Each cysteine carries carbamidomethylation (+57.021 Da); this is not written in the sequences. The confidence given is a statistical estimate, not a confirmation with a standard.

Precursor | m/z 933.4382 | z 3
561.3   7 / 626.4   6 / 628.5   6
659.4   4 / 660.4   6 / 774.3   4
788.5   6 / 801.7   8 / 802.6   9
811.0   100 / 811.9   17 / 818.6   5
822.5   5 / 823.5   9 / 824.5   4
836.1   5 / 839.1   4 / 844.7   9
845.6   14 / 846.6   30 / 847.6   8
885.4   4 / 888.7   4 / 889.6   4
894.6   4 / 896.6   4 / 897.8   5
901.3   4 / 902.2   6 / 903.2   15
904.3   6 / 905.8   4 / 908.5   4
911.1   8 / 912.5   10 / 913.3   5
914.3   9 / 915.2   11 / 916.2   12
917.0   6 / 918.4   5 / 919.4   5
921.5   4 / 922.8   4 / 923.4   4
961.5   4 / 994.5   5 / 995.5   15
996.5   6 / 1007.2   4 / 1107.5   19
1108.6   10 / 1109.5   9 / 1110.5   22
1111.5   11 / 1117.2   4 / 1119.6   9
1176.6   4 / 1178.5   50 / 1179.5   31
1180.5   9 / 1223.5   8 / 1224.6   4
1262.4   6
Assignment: FDGFVHSIGFAPGDQLDGDYVDAVTR [90%]
Modifications: none | Theoretical neutral mass: 2797.2984 Da | Precursor mass error: -2.0 ppm | Matched intensity: 56% | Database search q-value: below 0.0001 | Measured neutral mass: 2797.293 Da
Peak identities: [(561.3, "y5"), (660.4, "y6"), (788.5, "b15++"), (811.0, "y15++"), (823.5, "y7"), (824.5, "y7 13C"), (844.7, "b16++"), (846.6, "y16++"), (885.4, "b8-H2O"), (995.5, "y9"), (996.5, "y9 13C"), (1107.5, "b10"), (1108.6, "b10 13C"), (1110.5, "y10"), (1111.5, "y10 13C"), (1119.6, "b21++"), (1178.5, "b11"), (1179.5, "b11 13C"), (1223.5, "y11"), (1224.6, "y11 13C")]

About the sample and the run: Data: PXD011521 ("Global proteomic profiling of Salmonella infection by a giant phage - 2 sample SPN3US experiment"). Digestion enzyme: trypsin. What were the spectra measured on? LTQ Orbitrap Velos. Fragment tolerance: 0.5 m/z.